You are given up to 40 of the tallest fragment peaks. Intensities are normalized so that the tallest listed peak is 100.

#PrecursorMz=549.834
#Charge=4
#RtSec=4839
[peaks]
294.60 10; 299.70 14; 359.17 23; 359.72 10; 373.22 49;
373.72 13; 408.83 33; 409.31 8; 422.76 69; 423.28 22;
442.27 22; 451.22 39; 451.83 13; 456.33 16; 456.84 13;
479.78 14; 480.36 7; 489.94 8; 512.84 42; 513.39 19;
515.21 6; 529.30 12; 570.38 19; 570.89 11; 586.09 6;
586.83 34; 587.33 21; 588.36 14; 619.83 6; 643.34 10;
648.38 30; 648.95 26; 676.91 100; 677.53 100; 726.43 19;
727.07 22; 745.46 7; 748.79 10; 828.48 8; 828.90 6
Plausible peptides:
  (tmtpro)-HVGFVGGVDIPLIHK(tmtpro) - confident
PTMs: a TMTpro tag on the N-terminus and a TMTpro tag on K15
Theoretical neutral mass: 2195.3076 Da
Explained intensity: 55%
Bonds covered: 12 of 14
Precursor neutral mass: 2195.307 Da
Residues the ladder does not order: P11-L12, I13-H14
Peak annotations:
  451.22 y1
  456.33 y5(2+)
  512.84 y6(2+)
  619.83 y8(2+)
  648.38 y9(2+)
  676.91 y10(2+)
  726.43 y11(2+)
  828.48 y13(2+)
  442.27 b1
  299.70 b3(2+)
  745.46 b4
  373.22 b4(2+)
  422.76 b5(2+)
  479.78 b7(2+)
  529.30 b8(2+)
  586.83 b9(2+)
  643.34 b10(2+)
  748.79 b12(2+)

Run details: Sample from Streptomyces formicae. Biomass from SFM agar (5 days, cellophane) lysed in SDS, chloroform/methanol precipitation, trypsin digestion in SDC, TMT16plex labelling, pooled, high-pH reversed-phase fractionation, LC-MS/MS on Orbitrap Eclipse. Sample conditions: material: whole-cell biomass; medium: SFM agar; time: 5 days growth. Digestion: trypsin. Measured on Orbitrap Eclipse (CID). The fragment scans are low resolution (about ±0.5 m/z).